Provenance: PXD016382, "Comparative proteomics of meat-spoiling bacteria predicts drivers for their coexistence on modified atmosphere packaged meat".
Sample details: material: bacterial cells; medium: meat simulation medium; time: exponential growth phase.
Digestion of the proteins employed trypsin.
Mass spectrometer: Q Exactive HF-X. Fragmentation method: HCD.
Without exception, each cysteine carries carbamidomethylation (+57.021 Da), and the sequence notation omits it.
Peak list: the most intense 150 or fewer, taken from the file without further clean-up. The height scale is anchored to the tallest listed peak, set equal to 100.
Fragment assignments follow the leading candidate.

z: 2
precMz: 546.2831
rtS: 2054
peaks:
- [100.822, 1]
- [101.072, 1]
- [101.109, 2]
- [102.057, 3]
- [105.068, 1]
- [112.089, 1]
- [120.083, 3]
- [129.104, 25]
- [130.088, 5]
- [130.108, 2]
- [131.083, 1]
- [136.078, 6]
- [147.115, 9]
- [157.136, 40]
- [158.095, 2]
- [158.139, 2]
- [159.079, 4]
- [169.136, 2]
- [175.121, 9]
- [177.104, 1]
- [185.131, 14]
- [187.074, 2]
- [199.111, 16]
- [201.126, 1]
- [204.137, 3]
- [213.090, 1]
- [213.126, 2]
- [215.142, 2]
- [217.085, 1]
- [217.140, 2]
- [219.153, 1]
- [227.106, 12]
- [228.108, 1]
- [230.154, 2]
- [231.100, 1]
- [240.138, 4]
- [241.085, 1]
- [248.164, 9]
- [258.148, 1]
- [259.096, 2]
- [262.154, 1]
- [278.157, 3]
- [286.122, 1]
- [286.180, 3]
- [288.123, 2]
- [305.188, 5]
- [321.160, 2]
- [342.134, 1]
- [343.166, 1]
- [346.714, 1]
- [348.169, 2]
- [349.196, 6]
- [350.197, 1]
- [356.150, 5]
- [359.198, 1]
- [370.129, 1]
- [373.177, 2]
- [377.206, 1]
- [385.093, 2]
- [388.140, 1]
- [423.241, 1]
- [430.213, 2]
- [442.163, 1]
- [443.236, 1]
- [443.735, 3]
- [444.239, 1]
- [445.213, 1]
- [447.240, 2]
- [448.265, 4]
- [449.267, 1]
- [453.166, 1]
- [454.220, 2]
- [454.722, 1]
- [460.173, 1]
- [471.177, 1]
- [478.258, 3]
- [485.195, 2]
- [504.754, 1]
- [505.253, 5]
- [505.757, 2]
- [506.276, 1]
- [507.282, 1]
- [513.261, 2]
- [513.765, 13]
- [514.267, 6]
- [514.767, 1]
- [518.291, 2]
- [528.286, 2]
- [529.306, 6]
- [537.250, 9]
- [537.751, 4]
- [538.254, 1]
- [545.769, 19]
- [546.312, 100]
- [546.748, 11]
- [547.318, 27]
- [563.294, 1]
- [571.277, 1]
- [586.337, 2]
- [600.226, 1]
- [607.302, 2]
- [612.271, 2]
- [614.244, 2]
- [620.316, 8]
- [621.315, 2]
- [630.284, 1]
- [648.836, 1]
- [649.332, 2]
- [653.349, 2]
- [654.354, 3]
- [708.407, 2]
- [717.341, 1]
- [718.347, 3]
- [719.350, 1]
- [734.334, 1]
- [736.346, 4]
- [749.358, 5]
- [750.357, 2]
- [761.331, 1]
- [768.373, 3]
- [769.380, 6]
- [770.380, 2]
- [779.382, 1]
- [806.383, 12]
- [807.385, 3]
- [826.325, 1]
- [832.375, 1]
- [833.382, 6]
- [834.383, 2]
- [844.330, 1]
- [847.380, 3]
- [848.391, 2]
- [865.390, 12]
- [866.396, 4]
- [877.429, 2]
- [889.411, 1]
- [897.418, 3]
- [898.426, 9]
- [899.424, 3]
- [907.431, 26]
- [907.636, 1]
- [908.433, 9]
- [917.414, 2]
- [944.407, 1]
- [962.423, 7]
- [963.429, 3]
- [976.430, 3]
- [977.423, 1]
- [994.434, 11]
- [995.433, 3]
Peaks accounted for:
147.115 y1
278.157 y2
349.196 y3
448.265 y4
563.294 y5
620.316 y6
749.358 y7
806.383 y8
907.431 y9
454.220 y9++
185.131 b2
286.180 b3
129.104 y1-H2O
130.088 y1-NH3
445.213 y9-H2O++
157.136 a2
288.123 int(TGE)
343.166 int(GDVA)
101.109 K immonium
102.057 E immonium
130.108 y1-H2O isotope
158.139 a2 isotope
350.197 y3 isotope
449.267 y4 isotope
454.722 y9++ isotope
621.315 y6 isotope
750.357 y7 isotope
807.385 y8 isotope
908.433 y9 isotope
Ranked matches:
#1 AITGEGDVAMK [99%]
Mods: none | Elemental formula: C45H78N12O17S | Precursor mass error: +17.2 ppm | Bonds covered: 9 of 10 | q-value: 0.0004 | Protein: ATP-dependent helicase/nuclease subunit A (addA, A0AAW9JRN0) | Protein's organism: Carnobacterium maltaromaticum | Neutral mass: 1090.552 Da